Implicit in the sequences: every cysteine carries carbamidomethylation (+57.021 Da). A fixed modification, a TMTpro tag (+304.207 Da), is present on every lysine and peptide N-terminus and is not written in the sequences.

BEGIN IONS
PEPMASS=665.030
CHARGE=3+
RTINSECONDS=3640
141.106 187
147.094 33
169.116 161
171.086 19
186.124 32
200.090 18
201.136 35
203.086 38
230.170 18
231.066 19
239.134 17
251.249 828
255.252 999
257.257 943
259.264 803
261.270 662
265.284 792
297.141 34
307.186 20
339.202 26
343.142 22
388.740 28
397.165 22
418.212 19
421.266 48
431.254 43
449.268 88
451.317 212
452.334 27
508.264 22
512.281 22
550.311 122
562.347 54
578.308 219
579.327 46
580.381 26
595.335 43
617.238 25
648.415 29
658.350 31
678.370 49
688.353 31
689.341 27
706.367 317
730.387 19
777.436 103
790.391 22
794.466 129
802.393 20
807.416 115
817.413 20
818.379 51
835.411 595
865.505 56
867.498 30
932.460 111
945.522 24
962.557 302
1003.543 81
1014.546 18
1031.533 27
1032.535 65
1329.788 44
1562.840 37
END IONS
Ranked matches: {"GSEQEPVPAQSQK": "99%"}
Bonds covered: 9 of 12
Observed mass: 1992.068 Da
Fragment matches: 421.266 a2+ | 431.254 b2-H2O+ | 449.268 b2+ | 451.317 y1+ | 550.311 a3+ | 562.347 y2-NH3+ | 578.308 b3+ | 678.370 a4+ | 688.353 b4-H2O+ | 689.341 b4-NH3+ | 706.367 b4+ | 777.436 y4-NH3+ | 794.466 y4+ | 807.416 y12-H2O++ | 818.379 b5-NH3+ | 835.411 b5+ | 865.505 y5+ | 932.460 b6+ | 945.522 y6-NH3+ | 962.557 y6+ | 1031.533 b7+

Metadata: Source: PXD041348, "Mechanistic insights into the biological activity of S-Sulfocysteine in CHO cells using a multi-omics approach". Sampled organism(s): Cricetulus griseus. Sample details: run type: fraction series; strain: CHO-K1 GS; material: cells; extract: tryptic peptides, high pH reversed-phase fraction; fraction: fraction 1. The protein sample was treated with trypsin for digestion. Acquisition instrument: timsTOF Pro.